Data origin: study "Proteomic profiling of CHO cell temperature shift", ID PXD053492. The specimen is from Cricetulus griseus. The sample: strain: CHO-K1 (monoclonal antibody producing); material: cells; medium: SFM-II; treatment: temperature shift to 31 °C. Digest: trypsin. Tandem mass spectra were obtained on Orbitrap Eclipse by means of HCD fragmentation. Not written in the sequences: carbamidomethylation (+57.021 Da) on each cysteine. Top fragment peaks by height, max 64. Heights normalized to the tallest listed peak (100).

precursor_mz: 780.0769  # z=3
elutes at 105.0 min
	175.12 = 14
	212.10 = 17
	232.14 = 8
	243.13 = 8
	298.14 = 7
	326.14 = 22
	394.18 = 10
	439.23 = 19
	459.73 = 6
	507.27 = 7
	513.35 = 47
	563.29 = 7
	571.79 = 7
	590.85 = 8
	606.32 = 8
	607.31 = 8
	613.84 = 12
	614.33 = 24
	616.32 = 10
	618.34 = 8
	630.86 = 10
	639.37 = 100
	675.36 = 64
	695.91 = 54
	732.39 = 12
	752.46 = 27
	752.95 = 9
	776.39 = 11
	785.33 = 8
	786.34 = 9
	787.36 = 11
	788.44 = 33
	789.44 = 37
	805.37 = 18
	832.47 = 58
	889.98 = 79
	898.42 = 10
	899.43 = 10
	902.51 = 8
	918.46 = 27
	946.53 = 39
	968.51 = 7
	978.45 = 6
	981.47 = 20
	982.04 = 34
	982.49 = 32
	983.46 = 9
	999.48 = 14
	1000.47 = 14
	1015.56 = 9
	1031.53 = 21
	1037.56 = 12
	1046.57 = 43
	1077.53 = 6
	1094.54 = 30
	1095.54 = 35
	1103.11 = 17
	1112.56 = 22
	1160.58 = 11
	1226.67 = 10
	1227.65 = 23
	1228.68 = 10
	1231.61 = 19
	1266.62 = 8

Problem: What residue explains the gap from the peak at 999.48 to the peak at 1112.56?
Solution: The spacing comes out at 113.08. That corresponds to leucine or isoleucine (L/I), residue mass 113.08.

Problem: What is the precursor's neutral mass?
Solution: Taking the proton mass 1.00728 off the m/z and then multiplying by 3 gives 2337.209 Da.

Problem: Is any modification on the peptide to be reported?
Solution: No, none to report.

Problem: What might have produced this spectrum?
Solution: STQTTHELTIPNNLIGCIIGR (prob. 99%)

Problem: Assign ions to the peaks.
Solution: 675.36: y6 | 1095.54: b10-NH3 | 788.44: y7 | 1094.54: b10-H2O | 326.14: internal PNN | 1112.56: b10 | 981.47: b9-H2O | 439.23: internal IPNN | 999.48: b9 | 175.12: y1 | 613.84: y11++ | 899.43: b8 isotope | 1226.67: y11 | 898.42: b8 | 1015.56: y9 | 618.34: y5 | 785.33: b7 | 232.14: y2

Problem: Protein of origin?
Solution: Poly(rC)-binding protein 1 (Pcbp1, G3HXL1), residues 277 to 297.

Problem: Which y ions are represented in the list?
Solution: y1, y2, y5, y6, y7, y9 and y11.

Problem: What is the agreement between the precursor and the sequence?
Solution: The computed m/z is 780.0776; the error is therefore -0.9 ppm.

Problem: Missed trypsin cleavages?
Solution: Missed sites: 0.